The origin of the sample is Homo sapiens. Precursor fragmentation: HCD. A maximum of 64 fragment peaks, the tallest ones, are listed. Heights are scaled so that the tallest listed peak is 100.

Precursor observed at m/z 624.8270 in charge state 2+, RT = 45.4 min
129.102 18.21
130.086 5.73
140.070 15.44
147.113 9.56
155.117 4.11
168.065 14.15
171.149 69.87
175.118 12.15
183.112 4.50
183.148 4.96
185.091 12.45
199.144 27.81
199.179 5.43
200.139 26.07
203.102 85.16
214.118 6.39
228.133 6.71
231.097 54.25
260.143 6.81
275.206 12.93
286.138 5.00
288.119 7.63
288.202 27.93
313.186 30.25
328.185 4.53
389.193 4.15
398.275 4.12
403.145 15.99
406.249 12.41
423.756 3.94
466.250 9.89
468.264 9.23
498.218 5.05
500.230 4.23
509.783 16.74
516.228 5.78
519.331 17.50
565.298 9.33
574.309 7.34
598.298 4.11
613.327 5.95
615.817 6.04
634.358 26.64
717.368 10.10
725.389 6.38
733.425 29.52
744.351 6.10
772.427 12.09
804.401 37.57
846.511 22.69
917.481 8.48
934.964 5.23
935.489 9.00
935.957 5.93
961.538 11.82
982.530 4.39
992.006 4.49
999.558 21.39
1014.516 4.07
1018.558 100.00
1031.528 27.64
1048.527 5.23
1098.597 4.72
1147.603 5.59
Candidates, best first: {"TEGDLVDLMKK": "confident"}
Mods: none
Formula: C53H93N13O19S
Calculated monoisotopic mass: 1247.6431 Da
Explained intensity: 51%
Protein match: Carbonyl reductase [NADPH] 3 (CBR3, O75828)
Position in protein: 164-174
Observed mass: 1247.639 Da
Order not fixed by the main ion series: none
Peak labels:
129.10: y1-18
130.09: y1-17
147.11: y1
203.10: a2
231.10: b2
260.14: int(MK)
275.21: y2
286.14: int(GDL)
288.12: b3
328.19: int(DLV)
403.15: b4
406.25: y3
423.76: y7^2
498.22: b5-18
509.78: y9^2
516.23: b5
519.33: y4
565.30: y10-18^2
574.31: y10^2
615.82: parent-18^2
634.36: y5
733.43: y6
846.51: y7
961.54: y8
1018.56: y9
1147.60: y10